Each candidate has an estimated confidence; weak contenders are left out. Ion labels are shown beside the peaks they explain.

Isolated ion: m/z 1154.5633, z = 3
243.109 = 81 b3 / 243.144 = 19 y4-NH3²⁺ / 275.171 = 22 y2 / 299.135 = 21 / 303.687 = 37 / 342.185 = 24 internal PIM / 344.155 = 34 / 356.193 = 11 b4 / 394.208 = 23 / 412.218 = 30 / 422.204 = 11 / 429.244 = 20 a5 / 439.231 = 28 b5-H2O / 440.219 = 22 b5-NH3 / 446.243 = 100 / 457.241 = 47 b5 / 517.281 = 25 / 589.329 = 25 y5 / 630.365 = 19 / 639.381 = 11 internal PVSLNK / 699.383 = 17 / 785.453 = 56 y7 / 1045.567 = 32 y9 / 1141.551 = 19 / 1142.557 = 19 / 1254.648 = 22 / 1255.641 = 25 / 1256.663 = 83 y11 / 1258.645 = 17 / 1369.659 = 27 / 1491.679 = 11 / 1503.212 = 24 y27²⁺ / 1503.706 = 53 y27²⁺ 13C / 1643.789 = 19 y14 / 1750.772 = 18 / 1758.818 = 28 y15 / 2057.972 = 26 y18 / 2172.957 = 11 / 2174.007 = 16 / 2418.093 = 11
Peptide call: GGQLTPIMFTGSVDGEIDYSHPNPYPVSLNKQ
Probability: 90%
Formula: C154H233N39O50S | Theoretical neutral mass: 3460.6609 Da | Error: +2.1 ppm | Cleavages seen: 11 of 31 | Protein: Uncharacterized protein (SMU_503c, Q8DVI5) | Species: Streptococcus mutans | Measured neutral mass: 3460.668 Da

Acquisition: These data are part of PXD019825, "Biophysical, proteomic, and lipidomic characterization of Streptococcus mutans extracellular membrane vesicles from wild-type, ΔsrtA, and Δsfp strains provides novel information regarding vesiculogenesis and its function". Sample from Streptococcus mutans serotype C. Digestion of the proteins employed trypsin. Instrument used: Q Exactive HF.